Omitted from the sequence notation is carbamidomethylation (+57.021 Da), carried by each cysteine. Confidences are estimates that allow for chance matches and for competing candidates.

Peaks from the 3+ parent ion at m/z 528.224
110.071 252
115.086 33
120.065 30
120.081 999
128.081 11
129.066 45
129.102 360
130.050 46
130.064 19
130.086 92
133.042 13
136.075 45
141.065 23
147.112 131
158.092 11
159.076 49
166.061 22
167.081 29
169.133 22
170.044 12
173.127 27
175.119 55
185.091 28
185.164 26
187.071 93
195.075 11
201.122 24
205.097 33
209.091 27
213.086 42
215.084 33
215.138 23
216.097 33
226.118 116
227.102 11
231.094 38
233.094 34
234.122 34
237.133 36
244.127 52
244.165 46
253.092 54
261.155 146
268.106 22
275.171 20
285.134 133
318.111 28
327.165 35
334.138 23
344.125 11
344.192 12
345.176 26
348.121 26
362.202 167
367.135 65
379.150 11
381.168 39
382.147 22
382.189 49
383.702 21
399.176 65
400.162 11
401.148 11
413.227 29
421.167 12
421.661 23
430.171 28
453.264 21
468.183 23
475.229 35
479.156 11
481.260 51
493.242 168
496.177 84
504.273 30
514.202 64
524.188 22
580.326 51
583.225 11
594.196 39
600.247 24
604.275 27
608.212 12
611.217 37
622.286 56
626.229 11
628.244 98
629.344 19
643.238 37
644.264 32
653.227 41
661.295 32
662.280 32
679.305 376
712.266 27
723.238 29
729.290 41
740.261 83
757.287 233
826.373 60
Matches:
1. NFHDNEFGEMTNK | 99%
Elemental formula: C67H95N19O24S | Intensity explained: 73% | Backbone bonds with an ion: 10 of 12 | Source protein: AAEL006992-PA (CYP6AG6, A0A1S4FF88) | Location: 99-111 | Measured neutral mass: 1581.650 Da
Annotated peaks:
- imm H, 110.07
- imm F, 120.08
- y1-H2O, 129.10
- y1-NH3, 130.09
- y1, 147.11
- int(GE-CO), 159.08
- int(GE), 187.07
- int(FG), 205.10
- int(MT-H2O), 215.08
- int(TN), 216.10
- int(MT), 233.09
- a2, 234.12
- y2-NH3, 244.13
- int(HD), 253.09
- y2, 261.16
- int(FH), 285.13
- int(GEM), 318.11
- int(EFG), 334.14
- y3-H2O, 344.19
- y3-NH3, 345.18
- y3, 362.20
- int(HDN), 367.14
- b6^2+, 379.15
- b3-H2O, 381.17
- b3-NH3, 382.15
- b3, 399.18
- int(FHD), 400.16
- y4-H2O, 475.23
- y4, 493.24
- int(HDNE), 496.18
- b4, 514.20
- a5, 600.25
- y5-H2O, 604.28
- b5-NH3, 611.22
- y5, 622.29
- b5, 628.24
- y6-H2O, 661.30
- y6-NH3, 662.28
- y6, 679.31
- a6, 729.29
- b6-NH3, 740.26
- b6, 757.29
- y7, 826.37

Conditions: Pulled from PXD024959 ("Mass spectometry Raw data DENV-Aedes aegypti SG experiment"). Species listed for the study: Aedes aegypti and Dengue virus. The peptides result from digestion with trypsin.